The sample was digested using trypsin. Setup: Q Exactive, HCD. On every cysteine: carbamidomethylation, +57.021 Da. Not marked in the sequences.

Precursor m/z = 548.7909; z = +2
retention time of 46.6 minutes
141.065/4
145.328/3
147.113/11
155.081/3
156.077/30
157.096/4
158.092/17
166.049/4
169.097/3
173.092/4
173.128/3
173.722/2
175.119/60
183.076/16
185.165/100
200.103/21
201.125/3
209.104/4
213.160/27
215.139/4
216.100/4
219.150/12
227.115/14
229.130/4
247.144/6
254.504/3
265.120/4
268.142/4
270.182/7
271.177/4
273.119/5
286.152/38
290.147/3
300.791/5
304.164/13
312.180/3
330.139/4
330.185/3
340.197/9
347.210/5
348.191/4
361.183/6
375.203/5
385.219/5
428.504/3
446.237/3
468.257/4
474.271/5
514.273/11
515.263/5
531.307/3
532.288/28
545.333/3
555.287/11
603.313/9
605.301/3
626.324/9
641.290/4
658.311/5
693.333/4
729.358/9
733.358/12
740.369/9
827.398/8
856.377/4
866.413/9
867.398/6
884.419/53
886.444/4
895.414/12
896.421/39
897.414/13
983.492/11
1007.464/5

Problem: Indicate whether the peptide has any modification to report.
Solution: No reportable modification.

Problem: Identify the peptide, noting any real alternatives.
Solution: IVGSNASQLAH (99%)

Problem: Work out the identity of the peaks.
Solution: {"156.077": "y1", "185.165": "a2", "209.104": "y2-H2O", "213.160": "b2", "227.115": "y2", "270.182": "b3", "273.119": "int SNA", "330.139": "int GSNA", "340.197": "y3", "468.257": "y4", "555.287": "y5", "626.324": "y6", "740.369": "y7", "827.398": "y8", "866.413": "y9-H2O", "867.398": "y9-NH3", "884.419": "y9", "983.492": "y10"}

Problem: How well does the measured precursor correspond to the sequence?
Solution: The error is 0.0 ppm relative to the theoretical m/z of 548.7909.

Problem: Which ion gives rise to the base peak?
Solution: m/z 185.165 is due to a2, that is, the first 2 residues (IV), charge 1+, minus CO.

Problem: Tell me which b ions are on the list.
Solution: b2 and b3.

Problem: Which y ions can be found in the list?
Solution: y1, y2, y3, y4, y5, y6, y7, y8, y9 and y10.